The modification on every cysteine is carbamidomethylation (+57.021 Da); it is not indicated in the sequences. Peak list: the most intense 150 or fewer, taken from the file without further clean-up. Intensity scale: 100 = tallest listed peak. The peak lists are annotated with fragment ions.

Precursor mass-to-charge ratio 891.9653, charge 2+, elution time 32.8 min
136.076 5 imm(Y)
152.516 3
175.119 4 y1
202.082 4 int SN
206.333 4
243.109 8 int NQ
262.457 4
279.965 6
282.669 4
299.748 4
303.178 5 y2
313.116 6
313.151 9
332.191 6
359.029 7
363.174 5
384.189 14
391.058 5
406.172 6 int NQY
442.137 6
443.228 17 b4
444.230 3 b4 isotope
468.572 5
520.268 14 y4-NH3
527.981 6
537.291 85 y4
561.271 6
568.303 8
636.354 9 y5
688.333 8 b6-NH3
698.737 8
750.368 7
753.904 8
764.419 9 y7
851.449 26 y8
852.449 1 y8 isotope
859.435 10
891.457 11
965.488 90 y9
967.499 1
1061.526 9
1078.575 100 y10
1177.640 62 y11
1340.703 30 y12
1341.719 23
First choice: LSNQYVINSGAVPHQR, probability 99%
Mods: none; Formula: C77H123N25O24; Error: -0.7 ppm; Explained intensity: 72%; Cleavages seen: 10 of 15; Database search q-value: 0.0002; From protein: Small ribosomal subunit protein mS35 (CAALFM_C103280WA, Q5AI30); Location: 111-126; Species: Candida albicans

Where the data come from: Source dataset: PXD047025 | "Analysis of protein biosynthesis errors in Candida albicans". The sample derives from Candida albicans. Experimental condition: strain: T0; genotype: wild type; material: cells; medium: YPD; time: exponential phase (OD 1.0-1.5). The peptides result from digestion with trypsin. The mass spectrometer used for acquisition was Q Exactive.